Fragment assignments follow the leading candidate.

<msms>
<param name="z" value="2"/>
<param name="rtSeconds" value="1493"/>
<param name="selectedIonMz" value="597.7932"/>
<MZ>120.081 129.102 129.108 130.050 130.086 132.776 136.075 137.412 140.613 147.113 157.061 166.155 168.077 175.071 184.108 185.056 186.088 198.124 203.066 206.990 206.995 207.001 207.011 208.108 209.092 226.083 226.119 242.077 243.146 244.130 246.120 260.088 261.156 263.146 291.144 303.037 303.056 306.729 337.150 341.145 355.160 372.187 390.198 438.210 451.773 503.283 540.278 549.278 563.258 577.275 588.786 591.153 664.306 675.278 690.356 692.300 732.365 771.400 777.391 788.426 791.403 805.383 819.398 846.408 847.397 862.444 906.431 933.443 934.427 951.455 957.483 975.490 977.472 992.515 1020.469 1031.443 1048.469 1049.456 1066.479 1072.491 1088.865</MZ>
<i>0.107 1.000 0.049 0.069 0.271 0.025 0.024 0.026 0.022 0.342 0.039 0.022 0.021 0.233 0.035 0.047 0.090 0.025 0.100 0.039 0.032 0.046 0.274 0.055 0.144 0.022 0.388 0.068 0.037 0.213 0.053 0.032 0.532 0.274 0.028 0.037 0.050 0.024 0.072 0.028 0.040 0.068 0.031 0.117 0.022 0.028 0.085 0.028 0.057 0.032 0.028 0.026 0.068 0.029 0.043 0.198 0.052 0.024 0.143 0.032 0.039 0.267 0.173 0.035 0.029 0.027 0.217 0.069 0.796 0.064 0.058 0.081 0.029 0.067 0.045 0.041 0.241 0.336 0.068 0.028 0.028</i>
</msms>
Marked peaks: y1 at 147.113, y2 at 261.156, y3 at 390.198, y4 at 503.283, y6 at 788.426, y8 at 992.515, y9^2+ at 540.278, b2 at 203.066, b3 at 260.088, b5 at 563.258, b6 at 692.300, b7 at 805.383, b8 at 934.427, b9 at 1048.469, y1-H2O at 129.102, y1-NH3 at 130.086, y2-H2O at 243.146, y2-NH3 at 244.130, y3-H2O at 372.187, y6-NH3 at 771.400, y8-NH3 at 975.490, b2-H2O at 185.056, b3-H2O at 242.077, b6-NH3 at 675.278, b9-NH3 at 1031.443, a2 at 175.071, a6 at 664.306, a7 at 777.391, a8 at 906.431, a9 at 1020.469, p-H2O^2+ at 588.786, imm F at 120.081
Rank 1: DSGFREIENK (99%)
Mods: none
Formula: C50H79N15O19
Theoretical neutral mass: 1193.5677 Da
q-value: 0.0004
Residues whose order the peaks leave open: none

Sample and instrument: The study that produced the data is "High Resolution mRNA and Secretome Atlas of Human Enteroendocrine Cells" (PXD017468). Source organism: Homo sapiens. Sample conditions: material: organoid conditioned medium; treatment: forskolin; dose: 10 µM; time: 24 h secretion after 5 days differentiation; extract: 10 kDa filtrate, endogenous peptides. Protein cleavage by trypsin. The instrument was Q Exactive HF, and the fragmentation method was HCD.